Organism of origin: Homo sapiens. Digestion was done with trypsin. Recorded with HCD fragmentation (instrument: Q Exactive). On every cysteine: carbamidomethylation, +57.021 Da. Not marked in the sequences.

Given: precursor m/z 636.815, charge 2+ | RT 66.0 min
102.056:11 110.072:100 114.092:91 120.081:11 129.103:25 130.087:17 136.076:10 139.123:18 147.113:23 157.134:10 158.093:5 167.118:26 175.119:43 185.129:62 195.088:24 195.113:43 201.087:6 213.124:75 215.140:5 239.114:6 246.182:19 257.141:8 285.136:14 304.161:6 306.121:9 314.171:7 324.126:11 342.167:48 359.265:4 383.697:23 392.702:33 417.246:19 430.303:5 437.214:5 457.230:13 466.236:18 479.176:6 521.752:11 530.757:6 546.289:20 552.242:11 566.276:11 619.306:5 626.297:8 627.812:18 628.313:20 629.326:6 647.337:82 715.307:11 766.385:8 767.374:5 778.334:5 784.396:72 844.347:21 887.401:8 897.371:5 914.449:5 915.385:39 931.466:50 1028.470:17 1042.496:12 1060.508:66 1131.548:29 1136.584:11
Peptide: [Acetyl]-VAEFHTELER (fairly high, 90%)
Modified residues: acetylation on the N-terminus
Molecular formula: C56H85N15O19
Monoisotopic mass: 1271.6146 Da
Intensity explained: 75%
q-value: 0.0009
Taxon: Homo sapiens
Precursor neutral mass: 1271.615 Da
Assignments:
102.056 11 immonium E
110.072 100 immonium H
114.092 91 a1
120.081 11 immonium F
129.103 25 n/a
130.087 17 n/a
136.076 10 n/a
139.123 18 n/a
147.113 23 n/a
157.134 10 n/a
158.093 5 y1-NH3
167.118 26 n/a
175.119 43 y1
185.129 62 a2
195.088 24 n/a
195.113 43 b2-H2O
201.087 6 AE internal
213.124 75 b2
215.140 5 n/a
239.114 6 HT internal
246.182 19 n/a
257.141 8 FH-CO internal
285.136 14 FH internal
304.161 6 y2
306.121 9 n/a
314.171 7 a3
324.126 11 n/a
342.167 48 b3
359.265 4 n/a
383.697 23 y6-H2O 2+
392.702 33 y6 2+
417.246 19 y3
430.303 5 n/a
437.214 5 n/a
457.230 13 y7-H2O 2+
466.236 18 y7 2+
479.176 6 n/a
521.752 11 y8-H2O 2+
530.757 6 y8 2+
546.289 20 y4
552.242 11 n/a
566.276 11 y9 2+
619.306 5 n/a
626.297 8 b5
627.812 18 precursor-H2O 2+
628.313 20 precursor-H2O 2+ M+1
629.326 6 y5-H2O
647.337 82 y5
715.307 11 n/a
766.385 8 y6-H2O
767.374 5 y6-NH3
778.334 5 n/a
784.396 72 y6
844.347 21 n/a
887.401 8 n/a
897.371 5 n/a
914.449 5 n/a
915.385 39 n/a
931.466 50 y7
1028.470 17 n/a
1042.496 12 y8-H2O
1060.508 66 y8
1131.548 29 y9
1136.584 11 n/a